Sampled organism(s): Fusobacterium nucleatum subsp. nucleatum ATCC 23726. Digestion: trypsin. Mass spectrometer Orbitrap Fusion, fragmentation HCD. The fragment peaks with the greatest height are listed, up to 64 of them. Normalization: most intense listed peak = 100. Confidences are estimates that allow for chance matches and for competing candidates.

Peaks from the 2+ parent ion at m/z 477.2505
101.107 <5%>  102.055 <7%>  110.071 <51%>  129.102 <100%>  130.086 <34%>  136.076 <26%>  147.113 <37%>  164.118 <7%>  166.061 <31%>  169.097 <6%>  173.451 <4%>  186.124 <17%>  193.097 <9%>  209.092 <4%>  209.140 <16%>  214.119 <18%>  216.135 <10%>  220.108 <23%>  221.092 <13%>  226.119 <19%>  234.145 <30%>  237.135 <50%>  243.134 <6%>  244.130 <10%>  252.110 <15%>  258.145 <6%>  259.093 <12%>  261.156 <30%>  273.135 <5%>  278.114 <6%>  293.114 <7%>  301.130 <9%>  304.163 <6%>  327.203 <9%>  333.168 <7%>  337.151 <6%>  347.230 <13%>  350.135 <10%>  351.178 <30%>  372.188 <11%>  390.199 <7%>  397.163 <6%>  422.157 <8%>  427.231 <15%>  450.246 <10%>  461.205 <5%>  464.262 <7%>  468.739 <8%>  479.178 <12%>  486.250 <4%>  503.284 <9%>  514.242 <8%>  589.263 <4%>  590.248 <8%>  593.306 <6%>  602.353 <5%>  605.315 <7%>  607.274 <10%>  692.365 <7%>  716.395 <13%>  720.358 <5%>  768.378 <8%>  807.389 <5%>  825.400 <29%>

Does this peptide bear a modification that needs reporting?
No, none.

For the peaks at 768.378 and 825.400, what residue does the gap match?
The observed gap, 57.022, agrees with the residue mass of glycine (G), 57.021.

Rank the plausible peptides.
KGYEELSK, confident, 99%

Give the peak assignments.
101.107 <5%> [a1]  102.055 <7%> [imm(E)]  110.071 <51%> [unassigned]  129.102 <100%> [y1-H2O]  130.086 <34%> [y1-NH3]  136.076 <26%> [imm(Y)]  147.113 <37%> [y1]  164.118 <7%> [unassigned]  166.061 <31%> [unassigned]  169.097 <6%> [b2-NH3]  173.451 <4%> [unassigned]  186.124 <17%> [b2]  193.097 <9%> [unassigned]  209.092 <4%> [unassigned]  209.140 <16%> [unassigned]  214.119 <18%> [unassigned]  216.135 <10%> [y2-H2O]  220.108 <23%> [unassigned]  221.092 <13%> [unassigned]  226.119 <19%> [unassigned]  234.145 <30%> [y2]  237.135 <50%> [unassigned]  243.134 <6%> [unassigned]  244.130 <10%> [unassigned]  252.110 <15%> [unassigned]  258.145 <6%> [unassigned]  259.093 <12%> [unassigned]  261.156 <30%> [unassigned]  273.135 <5%> [unassigned]  278.114 <6%> [unassigned]  293.114 <7%> [unassigned]  301.130 <9%> [unassigned]  304.163 <6%> [unassigned]  327.203 <9%> [unassigned]  333.168 <7%> [unassigned]  337.151 <6%> [unassigned]  347.230 <13%> [y3]  350.135 <10%> [int GYE]  351.178 <30%> [unassigned]  372.188 <11%> [unassigned]  390.199 <7%> [unassigned]  397.163 <6%> [unassigned]  422.157 <8%> [int YEE]  427.231 <15%> [unassigned]  450.246 <10%> [unassigned]  461.205 <5%> [b4-NH3]  464.262 <7%> [unassigned]  468.739 <8%> [precursor-NH3++]  479.178 <12%> [int GYEE]  486.250 <4%> [unassigned]  503.284 <9%> [unassigned]  514.242 <8%> [unassigned]  589.263 <4%> [b5-H2O]  590.248 <8%> [b5-NH3]  593.306 <6%> [unassigned]  602.353 <5%> [unassigned]  605.315 <7%> [y5]  607.274 <10%> [b5]  692.365 <7%> [a6]  716.395 <13%> [unassigned]  720.358 <5%> [b6]  768.378 <8%> [y6]  807.389 <5%> [b7]  825.400 <29%> [y7]
Another precursor seems to contribute: VHNVLENK (2+, m/z 476.76): 237.14 = b2 | 261.16 = y2 | 351.18 = b3 | 390.20 = y3 | 450.25 = b4 | 503.28 = y4 | 602.35 = y5 | 716.40 = y6